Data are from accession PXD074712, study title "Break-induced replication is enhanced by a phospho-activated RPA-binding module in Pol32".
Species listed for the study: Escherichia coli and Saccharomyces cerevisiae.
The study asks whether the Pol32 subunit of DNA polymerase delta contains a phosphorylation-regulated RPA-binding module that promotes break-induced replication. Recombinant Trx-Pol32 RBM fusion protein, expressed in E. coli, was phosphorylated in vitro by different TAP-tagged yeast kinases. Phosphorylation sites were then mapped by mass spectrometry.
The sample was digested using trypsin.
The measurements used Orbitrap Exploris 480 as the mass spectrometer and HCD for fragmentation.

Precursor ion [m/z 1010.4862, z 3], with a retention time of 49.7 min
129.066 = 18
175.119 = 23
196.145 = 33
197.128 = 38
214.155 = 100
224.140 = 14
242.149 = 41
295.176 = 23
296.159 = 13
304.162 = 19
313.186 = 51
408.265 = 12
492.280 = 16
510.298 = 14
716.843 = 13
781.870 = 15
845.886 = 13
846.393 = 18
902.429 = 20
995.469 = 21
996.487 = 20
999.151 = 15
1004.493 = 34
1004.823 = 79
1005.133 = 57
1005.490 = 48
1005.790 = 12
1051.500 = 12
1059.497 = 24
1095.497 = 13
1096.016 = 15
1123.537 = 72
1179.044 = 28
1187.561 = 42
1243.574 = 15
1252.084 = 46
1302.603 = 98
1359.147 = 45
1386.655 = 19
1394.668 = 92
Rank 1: QIALTEQGAQWLEENREQVEMIEER [90%]
Calculated monoisotopic mass: 3028.4560 Da
Error: -6.3 ppm
Share of listed intensity explained: 76%
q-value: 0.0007
Source protein: Transcriptional regulator YqjI (yqjI, P64588)
Taxon: Escherichia coli
Measured neutral mass: 3028.437 Da
Order taken from the database: Q1-I2, G8-A9, N15-E23
What each peak is: y1+ = 175.119, y2+ = 304.162, y11++ = 716.843, y13++ = 845.886, y14++ = 902.429, y15++ = 995.469, y16++ = 1059.497, y18++ = 1123.537, y19++ = 1187.561, y20++ = 1252.084, y21++ = 1302.603, y22++ = 1359.147, y23++ = 1394.668, b2+ = 242.149, b3+ = 313.186, y19-NH3++ = 1179.044, y20-NH3++ = 1243.574, b2-H2O+ = 224.140, b3-H2O+ = 295.176, b3-NH3+ = 296.159, b4-H2O+ = 408.265, b5-NH3+ = 510.298, a2+ = 214.155, precursor-H2O+++ = 1004.493, precursor-NH3+++ = 1004.823, int(GA) = 129.066, y13++ 13C = 846.393